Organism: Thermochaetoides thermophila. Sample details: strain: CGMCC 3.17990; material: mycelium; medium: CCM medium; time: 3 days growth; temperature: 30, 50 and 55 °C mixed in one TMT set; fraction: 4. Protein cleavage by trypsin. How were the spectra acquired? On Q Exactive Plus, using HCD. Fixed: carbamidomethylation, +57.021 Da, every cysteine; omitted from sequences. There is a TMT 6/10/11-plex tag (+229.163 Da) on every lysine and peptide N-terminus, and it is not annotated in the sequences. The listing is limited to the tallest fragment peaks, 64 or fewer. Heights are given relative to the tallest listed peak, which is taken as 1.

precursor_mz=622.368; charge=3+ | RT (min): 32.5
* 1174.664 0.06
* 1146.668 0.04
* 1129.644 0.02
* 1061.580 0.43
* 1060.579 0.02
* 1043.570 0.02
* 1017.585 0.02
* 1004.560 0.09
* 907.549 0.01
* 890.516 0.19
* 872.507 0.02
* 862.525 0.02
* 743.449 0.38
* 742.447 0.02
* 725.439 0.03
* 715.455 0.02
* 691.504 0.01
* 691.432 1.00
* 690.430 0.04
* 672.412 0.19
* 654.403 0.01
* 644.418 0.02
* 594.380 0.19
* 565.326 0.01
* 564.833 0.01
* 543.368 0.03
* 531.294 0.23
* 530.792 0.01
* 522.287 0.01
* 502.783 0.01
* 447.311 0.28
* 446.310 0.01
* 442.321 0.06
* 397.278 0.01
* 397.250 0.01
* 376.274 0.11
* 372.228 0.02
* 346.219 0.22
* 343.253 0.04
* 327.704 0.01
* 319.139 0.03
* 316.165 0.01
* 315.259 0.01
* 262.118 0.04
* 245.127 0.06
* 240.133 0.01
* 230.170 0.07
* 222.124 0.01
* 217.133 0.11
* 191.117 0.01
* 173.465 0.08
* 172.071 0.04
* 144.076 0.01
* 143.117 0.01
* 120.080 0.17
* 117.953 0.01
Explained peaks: 376.274 -> y1 +K | 447.311 -> y2 +A | 594.380 -> y3 +F | 691.432 -> y4 +P | 346.219 -> y4++ | 343.253 -> b1 +I | 442.321 -> b2 +V | 543.368 -> b3 +T | 672.412 -> b4 +E | 743.449 -> b5 +A | 890.516 -> b6 +F | 1004.560 -> b7 +N | 1061.580 -> b8 +G | 1174.664 -> b9 +I | 654.403 -> b4-H2O | 725.439 -> b5-H2O | 872.507 -> b6-H2O | 1043.570 -> b8-H2O | 315.259 -> a1 | 644.418 -> a4 | 715.455 -> a5 | 862.525 -> a6 | 1146.668 -> a9 | 144.076 -> internal NG-CO | 172.071 -> internal NG | 217.133 -> internal PF-CO | 245.127 -> internal PF | 262.118 -> internal FN | 316.165 -> internal PFA | 319.139 -> internal FNG | 120.080 -> imm F | 230.170 -> intact tag
Suggested sequence: IVTEAFNGIPFAK
Confidence: firm
Other candidates: none
Modified residues: only the fixed ones
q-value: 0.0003
From protein: Carboxylic ester hydrolase (CTHT_0020750, G0S3E7)
Location: 49-61
Taxon: Chaetomium thermophilum
Neutral mass: 1864.082 Da
Order taken from the database: none